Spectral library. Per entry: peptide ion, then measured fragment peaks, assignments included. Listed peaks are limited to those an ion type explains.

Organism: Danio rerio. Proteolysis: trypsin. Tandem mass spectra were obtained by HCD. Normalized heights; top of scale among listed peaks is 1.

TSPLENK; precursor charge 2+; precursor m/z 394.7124
m_z:84.045 ab:0.10 ann:immonium E-H2O, m_z:84.081 ab:0.22 ann:immonium K-NH3, m_z:86.097 ab:0.16 ann:immonium L/I, m_z:101.108 ab:0.02 ann:immonium K, m_z:102.055 ab:0.04 ann:immonium E
m_z:129.103 ab:0.35 ann:y1-H2O, m_z:130.087 ab:0.07 ann:y1-NH3, m_z:147.113 ab:0.14 ann:y1, m_z:157.098 ab:0.03 ann:SP-CO internal, m_z:161.092 ab:1.00 ann:a2
m_z:171.077 ab:0.04 ann:b2-H2O, m_z:183.150 ab:0.29 ann:PL-CO internal, m_z:185.093 ab:0.03 ann:SP internal, m_z:189.088 ab:0.48 ann:b2, m_z:211.145 ab:0.21 ann:PL internal
m_z:243.147 ab:0.04 ann:y2-H2O, m_z:244.130 ab:0.04 ann:y2-NH3, m_z:261.156 ab:0.31 ann:y2, m_z:292.159 ab:0.02 ann:y5-NH3²⁺, m_z:300.672 ab:0.88 ann:y5²⁺
m_z:340.188 ab:0.16 ann:PLE internal, m_z:344.188 ab:0.05 ann:y6²⁺, m_z:372.188 ab:0.23 ann:y3-H2O, m_z:390.199 ab:0.24 ann:y3, m_z:454.231 ab:0.06 ann:PLEN internal
m_z:503.283 ab:0.40 ann:y4, m_z:582.326 ab:0.04 ann:y5-H2O, m_z:583.312 ab:0.07 ann:y5-NH3, m_z:600.337 ab:0.80 ann:y5, m_z:687.370 ab:0.08 ann:y6
Est. probability: 0.99

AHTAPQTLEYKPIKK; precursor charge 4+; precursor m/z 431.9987
m_z:181.109 ab:0.14 ann:a2, m_z:183.150 ab:0.15 ann:PI-CO internal, m_z:187.145 ab:0.82 ann:TL-CO internal, m_z:197.129 ab:0.09 ann:TL-H2O internal, m_z:209.104 ab:0.69 ann:b2
m_z:211.145 ab:0.14 ann:PI internal, m_z:215.140 ab:0.39 ann:TL internal, m_z:226.119 ab:0.11 ann:PQ internal, m_z:239.115 ab:0.09 ann:HT internal, m_z:239.625 ab:0.12 ann:b5²⁺
m_z:243.134 ab:0.16 ann:LE internal, m_z:243.177 ab:0.12 ann:y4²⁺, m_z:257.198 ab:0.11 ann:y2-H2O, m_z:275.208 ab:0.40 ann:y2, m_z:292.142 ab:0.31 ann:b3-H2O
m_z:292.167 ab:0.19 ann:YK internal, m_z:310.152 ab:0.53 ann:b3, m_z:339.240 ab:0.32 ann:KPI internal, m_z:344.182 ab:0.10 ann:TLE internal, m_z:353.194 ab:0.08 ann:a4
m_z:363.178 ab:0.65 ann:b4-H2O, m_z:381.189 ab:1.00 ann:b4, m_z:388.755 ab:0.10 ann:y6²⁺, m_z:444.272 ab:0.39 ann:y7-H2O²⁺, m_z:453.278 ab:0.12 ann:y7²⁺
m_z:467.335 ab:0.14 ann:y4-H2O, m_z:485.346 ab:0.81 ann:y4, m_z:509.819 ab:0.16 ann:y8²⁺, m_z:560.344 ab:0.16 ann:y9²⁺, m_z:606.304 ab:0.14 ann:b6
m_z:613.440 ab:0.18 ann:y5, m_z:615.861 ab:0.15 ann:y10-NH3²⁺, m_z:776.506 ab:0.32 ann:y6, m_z:905.548 ab:0.30 ann:y7
Est. probability: 0.99